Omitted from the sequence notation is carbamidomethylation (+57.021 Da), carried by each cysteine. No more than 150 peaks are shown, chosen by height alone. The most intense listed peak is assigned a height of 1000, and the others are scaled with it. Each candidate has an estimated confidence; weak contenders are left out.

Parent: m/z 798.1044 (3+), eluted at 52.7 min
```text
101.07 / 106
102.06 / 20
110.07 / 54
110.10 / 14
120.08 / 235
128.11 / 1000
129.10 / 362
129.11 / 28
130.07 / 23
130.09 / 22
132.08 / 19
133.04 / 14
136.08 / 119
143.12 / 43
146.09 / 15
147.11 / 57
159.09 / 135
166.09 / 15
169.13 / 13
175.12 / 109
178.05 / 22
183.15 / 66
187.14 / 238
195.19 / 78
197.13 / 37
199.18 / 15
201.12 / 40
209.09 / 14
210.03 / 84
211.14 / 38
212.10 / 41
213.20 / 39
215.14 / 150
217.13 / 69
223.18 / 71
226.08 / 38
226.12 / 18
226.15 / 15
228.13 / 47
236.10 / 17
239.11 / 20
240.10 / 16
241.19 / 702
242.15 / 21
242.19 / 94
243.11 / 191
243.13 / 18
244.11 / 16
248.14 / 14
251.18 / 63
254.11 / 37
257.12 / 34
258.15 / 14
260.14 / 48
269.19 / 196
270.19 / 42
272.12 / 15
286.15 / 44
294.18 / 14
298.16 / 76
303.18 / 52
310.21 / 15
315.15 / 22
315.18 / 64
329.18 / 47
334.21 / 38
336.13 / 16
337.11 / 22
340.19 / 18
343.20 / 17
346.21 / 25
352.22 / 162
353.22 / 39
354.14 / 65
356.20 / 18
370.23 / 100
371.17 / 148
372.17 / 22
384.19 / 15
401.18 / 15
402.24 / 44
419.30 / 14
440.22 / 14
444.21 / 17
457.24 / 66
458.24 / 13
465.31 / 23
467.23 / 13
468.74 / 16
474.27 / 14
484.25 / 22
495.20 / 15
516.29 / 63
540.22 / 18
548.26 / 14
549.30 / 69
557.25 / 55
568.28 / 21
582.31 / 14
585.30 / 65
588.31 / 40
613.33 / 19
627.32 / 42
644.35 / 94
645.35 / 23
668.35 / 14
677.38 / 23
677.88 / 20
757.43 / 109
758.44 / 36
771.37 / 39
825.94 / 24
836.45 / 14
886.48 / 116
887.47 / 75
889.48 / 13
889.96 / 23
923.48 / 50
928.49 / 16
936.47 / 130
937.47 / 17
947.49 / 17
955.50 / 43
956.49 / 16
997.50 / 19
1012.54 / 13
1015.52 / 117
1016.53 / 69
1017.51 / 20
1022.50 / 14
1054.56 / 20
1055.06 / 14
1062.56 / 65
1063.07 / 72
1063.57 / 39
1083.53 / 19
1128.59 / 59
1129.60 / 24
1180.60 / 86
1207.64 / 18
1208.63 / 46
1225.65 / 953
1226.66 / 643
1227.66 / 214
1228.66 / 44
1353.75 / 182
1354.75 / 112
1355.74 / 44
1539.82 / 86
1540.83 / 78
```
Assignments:
175.12 → y1 +R
303.18 → y2 +Q
402.24 → y3 +V
516.29 → y4 +N
644.35 → y5 +Q
757.43 → y6 +L
886.48 → y7 +E
1015.52 → y8 +E
1128.59 → y9 +I
1225.65 → y10 +P
613.33 → y10 2+
1353.75 → y11 +K
677.38 → y11 2+
1539.82 → y12 +W
955.50 → y15 2+ +NQQ
1062.56 → y17 2+ +TI
269.19 → b2 +[Acetyl]-LI
370.23 → b3 +T
286.15 → y2-NH3
627.32 → y5-NH3
997.50 → y8-H2O
1207.64 → y10-H2O
1208.63 → y10-NH3
825.94 → y13-NH3 2+
889.48 → y14-H2O 2+
889.96 → y14-NH3 2+
251.18 → b2-H2O
352.22 → b3-H2O
465.31 → b4-H2O
836.45 → b7-NH3
128.11 → a1
241.19 → a2
183.15 → int PI-CO
187.14 → int IT-CO
197.13 → int IT-H2O
211.14 → int PI
215.14 → int IT
226.15 → int KP
228.13 → int IN
242.15 → int LQ
243.11 → int NQ
243.13 → int IE
257.12 → int QQ
315.15 → int QW
315.18 → int WK
329.18 → int TIN
340.19 → int PIE
356.20 → int INQ
371.17 → int NQQ
457.24 → int TINQ
484.25 → int INQQ
557.25 → int NQQW
101.07 → Q immonium
102.06 → E immonium
159.09 → W immonium
129.11 → a1 M+1
242.19 → a2 M+1
244.11 → int NQ M+1
270.19 → b2 M+1
353.22 → b3-H2O M+1
372.17 → int NQQ M+1
458.24 → int TINQ M+1
645.35 → y5 M+1
677.88 → y11 2+ M+1
758.44 → y6 M+1
1016.53 → y8 M+1
1063.07 → y17 2+ M+1
1063.57 → y17 2+ M+2
1129.60 → y9 M+1
1226.66 → y10 M+1
1227.66 → y10 M+2
1228.66 → y10 M+3
1354.75 → y11 M+1
1540.83 → y12 M+1
Likeliest peptide: [Acetyl]-LITINQQWKPIEELQNVQR
Confidence: 99%
Mods: acetylation on the N-terminus; Precursor error: +0.1 ppm; Intensity explained: 72%; Protein's organism: Homo sapiens; Precursor neutral mass: 2391.291 Da; Order not fixed by the main ion series: L1-I2, N5-Q7

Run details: Source organism: Homo sapiens. Sample details: material: ejaculated spermatozoa. Protease used: trypsin. Peptide fragmentation: HCD.